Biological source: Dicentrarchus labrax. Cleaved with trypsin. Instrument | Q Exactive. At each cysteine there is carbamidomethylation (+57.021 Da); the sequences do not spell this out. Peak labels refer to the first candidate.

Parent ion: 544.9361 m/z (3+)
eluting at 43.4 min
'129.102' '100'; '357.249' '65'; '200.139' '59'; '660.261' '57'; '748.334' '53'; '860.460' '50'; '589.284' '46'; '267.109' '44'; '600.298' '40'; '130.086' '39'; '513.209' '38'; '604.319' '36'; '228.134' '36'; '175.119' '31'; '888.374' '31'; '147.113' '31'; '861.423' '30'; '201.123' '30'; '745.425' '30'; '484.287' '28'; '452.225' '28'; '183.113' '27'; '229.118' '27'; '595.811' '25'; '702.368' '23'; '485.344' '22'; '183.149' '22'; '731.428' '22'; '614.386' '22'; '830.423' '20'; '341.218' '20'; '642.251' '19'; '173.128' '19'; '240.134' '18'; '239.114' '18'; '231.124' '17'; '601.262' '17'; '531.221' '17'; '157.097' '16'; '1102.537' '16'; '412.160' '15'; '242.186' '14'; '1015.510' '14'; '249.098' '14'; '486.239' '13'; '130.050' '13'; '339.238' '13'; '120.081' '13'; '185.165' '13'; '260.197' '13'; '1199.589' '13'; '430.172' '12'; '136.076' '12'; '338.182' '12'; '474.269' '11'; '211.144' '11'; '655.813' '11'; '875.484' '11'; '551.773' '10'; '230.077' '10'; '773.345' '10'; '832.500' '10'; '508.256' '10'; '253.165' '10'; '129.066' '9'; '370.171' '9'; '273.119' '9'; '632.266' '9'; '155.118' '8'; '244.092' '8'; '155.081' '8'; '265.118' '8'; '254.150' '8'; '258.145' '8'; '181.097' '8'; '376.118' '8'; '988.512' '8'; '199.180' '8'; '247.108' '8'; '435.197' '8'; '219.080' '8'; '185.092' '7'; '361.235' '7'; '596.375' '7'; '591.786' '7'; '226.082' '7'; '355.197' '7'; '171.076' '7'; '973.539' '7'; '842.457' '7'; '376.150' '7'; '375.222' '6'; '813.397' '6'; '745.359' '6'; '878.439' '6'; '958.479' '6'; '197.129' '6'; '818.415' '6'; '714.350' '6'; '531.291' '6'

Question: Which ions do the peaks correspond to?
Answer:
147.113 y1
260.197 y2
357.249 y3
485.344 y4
614.386 y5
745.425 y6
860.460 y7
973.539 y8
267.109 b2
430.172 b3
531.221 b4
660.261 b5
773.345 b6
888.374 b7
129.102 y1-18
130.086 y1-17
242.186 y2-18
339.238 y3-18
596.375 y5-18
249.098 b2-18
412.160 b3-18
513.209 b4-18
642.251 b5-18
239.114 a2
632.266 a5
355.197 internal EKP
376.118 internal DME
486.239 internal MEKP
136.076 immonium Y

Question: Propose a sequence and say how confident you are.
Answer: HEYTELDMEKPLK
Chance of being right: 0.99
Other possibilities: none found